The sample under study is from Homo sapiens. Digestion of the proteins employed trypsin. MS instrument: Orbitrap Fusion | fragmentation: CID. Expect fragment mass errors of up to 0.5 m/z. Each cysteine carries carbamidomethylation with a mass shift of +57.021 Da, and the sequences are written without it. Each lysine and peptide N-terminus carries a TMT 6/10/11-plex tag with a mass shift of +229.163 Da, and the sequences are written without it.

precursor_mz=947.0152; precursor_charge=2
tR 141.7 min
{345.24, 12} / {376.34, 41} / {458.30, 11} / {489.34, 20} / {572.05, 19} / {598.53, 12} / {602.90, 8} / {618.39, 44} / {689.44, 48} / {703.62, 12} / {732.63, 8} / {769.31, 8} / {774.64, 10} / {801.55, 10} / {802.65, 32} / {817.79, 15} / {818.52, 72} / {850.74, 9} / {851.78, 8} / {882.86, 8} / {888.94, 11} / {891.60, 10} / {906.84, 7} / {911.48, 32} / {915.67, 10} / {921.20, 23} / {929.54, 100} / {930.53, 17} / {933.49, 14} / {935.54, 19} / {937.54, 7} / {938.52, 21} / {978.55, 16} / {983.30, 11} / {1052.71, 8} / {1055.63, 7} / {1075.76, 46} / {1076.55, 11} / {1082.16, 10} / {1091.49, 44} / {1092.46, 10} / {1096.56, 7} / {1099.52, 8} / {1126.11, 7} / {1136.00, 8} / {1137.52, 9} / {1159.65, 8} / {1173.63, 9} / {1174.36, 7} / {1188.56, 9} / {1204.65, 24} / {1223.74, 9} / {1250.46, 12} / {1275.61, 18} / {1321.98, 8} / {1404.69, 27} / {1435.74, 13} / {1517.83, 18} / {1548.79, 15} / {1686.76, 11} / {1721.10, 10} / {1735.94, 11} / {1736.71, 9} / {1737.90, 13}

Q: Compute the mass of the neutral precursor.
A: The expression (m/z − 1.00728) × 2 evaluates to 1892.016 Da.

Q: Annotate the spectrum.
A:
y1 +K	376.34
y2 +I	489.34
y3 +E	618.39
y4 +A	689.44
y5 +I	802.65
y6 +I	915.67
y7 +C	1075.76
y10 +NMD	1435.74
y11 +L	1548.79
b1 +D	345.24
b2 +L	458.30
b4 +NM	703.62
b5 +D	818.52
b6 +C	978.55
b7 +I	1091.49
b8 +I	1204.65
b9 +A	1275.61
b10 +E	1404.69
b11 +I	1517.83
y8-NH3	1173.63
b5-NH3	801.55
b7+i	1092.46

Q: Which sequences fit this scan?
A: DLNMDCIIAEIK, confident, 99%